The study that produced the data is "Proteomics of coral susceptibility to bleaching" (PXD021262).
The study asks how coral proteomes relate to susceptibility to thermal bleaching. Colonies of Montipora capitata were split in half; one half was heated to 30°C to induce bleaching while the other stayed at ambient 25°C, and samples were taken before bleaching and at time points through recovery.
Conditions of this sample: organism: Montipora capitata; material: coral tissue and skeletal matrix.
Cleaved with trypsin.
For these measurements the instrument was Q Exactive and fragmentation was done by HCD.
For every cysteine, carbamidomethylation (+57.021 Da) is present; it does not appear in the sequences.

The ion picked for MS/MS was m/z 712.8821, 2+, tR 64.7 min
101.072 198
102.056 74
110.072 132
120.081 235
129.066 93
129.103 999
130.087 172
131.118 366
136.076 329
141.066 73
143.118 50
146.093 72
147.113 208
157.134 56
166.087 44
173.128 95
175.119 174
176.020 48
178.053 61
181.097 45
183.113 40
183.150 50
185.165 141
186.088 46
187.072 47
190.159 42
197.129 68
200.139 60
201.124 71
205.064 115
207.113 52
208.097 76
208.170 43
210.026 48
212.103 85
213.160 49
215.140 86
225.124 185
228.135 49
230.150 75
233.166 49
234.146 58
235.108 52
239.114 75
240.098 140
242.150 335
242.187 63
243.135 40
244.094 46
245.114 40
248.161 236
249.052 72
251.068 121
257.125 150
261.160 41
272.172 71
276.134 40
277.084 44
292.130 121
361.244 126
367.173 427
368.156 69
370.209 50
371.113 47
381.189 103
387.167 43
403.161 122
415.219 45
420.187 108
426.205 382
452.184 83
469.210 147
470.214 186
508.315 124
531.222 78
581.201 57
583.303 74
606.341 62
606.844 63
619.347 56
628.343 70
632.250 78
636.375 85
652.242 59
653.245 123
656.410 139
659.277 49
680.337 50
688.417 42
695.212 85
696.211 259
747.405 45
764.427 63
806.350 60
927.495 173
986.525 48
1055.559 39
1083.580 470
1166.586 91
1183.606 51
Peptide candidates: {"LQQQYQQFLTK": "99%"}
Chemical formula: C65H101N17O19
Calculated monoisotopic mass: 1423.7460 Da
Precursor error: +2.6 ppm
Bond coverage: 9 of 10
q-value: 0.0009
Observed mass: 1423.750 Da
Fragment assignments: 147.113 = y1; 248.161 = y2; 361.244 = y3; 508.315 = y4; 636.375 = y5; 764.427 = y6; 927.495 = y7; 1055.559 = y8; 1183.606 = y9; 242.150 = b2; 370.209 = b3; 129.103 = y1-H2O; 130.087 = y1-NH3; 230.150 = y2-H2O; 619.347 = y5-NH3; 747.405 = y6-NH3; 1166.586 = y9-NH3; 583.303 = y9-H2O++; 225.124 = b2-NH3; 420.187 = internal QQY; 101.072 = imm. Q; 120.081 = imm. F; 136.076 = imm. Y